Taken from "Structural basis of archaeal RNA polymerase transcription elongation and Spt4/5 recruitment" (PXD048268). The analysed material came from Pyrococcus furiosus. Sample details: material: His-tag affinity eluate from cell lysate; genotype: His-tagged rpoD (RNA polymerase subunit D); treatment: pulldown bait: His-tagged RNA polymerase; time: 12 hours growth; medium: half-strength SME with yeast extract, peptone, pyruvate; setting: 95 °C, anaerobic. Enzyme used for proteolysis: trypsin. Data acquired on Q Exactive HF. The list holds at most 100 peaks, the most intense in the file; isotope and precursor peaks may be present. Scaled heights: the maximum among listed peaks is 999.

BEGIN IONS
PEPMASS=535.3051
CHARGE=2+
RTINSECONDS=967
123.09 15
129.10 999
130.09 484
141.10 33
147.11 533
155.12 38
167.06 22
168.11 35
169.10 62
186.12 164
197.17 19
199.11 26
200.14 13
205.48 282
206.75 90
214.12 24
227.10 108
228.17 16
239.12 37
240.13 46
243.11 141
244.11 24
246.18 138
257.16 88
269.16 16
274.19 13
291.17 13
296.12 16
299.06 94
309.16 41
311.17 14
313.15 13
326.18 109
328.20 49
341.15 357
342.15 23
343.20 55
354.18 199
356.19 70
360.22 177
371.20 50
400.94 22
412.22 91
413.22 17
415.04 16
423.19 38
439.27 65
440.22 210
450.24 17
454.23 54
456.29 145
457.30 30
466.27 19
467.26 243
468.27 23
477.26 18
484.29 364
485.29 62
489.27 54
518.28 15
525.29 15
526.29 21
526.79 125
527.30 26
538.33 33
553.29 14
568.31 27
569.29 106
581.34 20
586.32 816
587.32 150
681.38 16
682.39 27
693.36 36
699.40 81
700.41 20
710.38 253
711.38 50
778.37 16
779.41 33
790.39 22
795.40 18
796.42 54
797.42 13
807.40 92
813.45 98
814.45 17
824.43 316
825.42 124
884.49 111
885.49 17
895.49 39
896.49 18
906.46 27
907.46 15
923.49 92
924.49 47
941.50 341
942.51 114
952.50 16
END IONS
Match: KGANLPENVK
Assignment confidence: high, 99%
Matched intensity: 81%
Bonds covered: 9 of 9
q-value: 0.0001
Source protein: DNA-directed RNA polymerase subunit Rpo1C (rpo1C, Q8U0M5)
Taxon: Pyrococcus furiosus
Order not shown by the fragments: none
Marked peaks: [(129.10, "y1-H2O"), (130.09, "y1-NH3"), (147.11, "y1"), (168.11, "b2-H2O"), (169.10, "b2-NH3"), (199.11, "int. PE-CO"), (214.12, "int. NV"), (227.10, "int. PE"), (228.17, "y2-H2O"), (240.13, "b3-NH3"), (243.11, "int. GAN"), (244.11, "int. GAN isotope"), (246.18, "y2"), (257.16, "b3"), (291.17, "b6++"), (341.15, "int. PEN"), (342.15, "int. PEN isotope"), (343.20, "y3-NH3"), (354.18, "b4-NH3"), (356.19, "int. GANL"), (360.22, "y3"), (371.20, "b4"), (454.23, "int. NLPE"), (456.29, "a5"), (457.30, "a5 isotope"), (466.27, "b5-H2O"), (467.26, "b5-NH3"), (468.27, "b5-NH3 isotope"), (484.29, "b5"), (485.29, "b5 isotope"), (489.27, "y4"), (526.29, "p-H2O++"), (526.79, "p-NH3++"), (527.30, "p-NH3++ isotope"), (568.31, "y5-H2O"), (569.29, "y5-NH3"), (581.34, "b6"), (586.32, "y5"), (587.32, "y5 isotope"), (682.39, "a7"), (693.36, "b7-NH3"), (699.40, "y6"), (700.41, "y6 isotope"), (710.38, "b7"), (711.38, "b7 isotope"), (796.42, "y7-NH3"), (797.42, "y7-NH3 isotope"), (807.40, "b8-NH3"), (813.45, "y7"), (814.45, "y7 isotope"), (824.43, "b8"), (825.42, "b8 isotope"), (884.49, "y8"), (885.49, "y8 isotope"), (906.46, "b9-NH3"), (923.49, "b9"), (924.49, "b9 isotope"), (941.50, "y9"), (942.51, "y9 isotope")]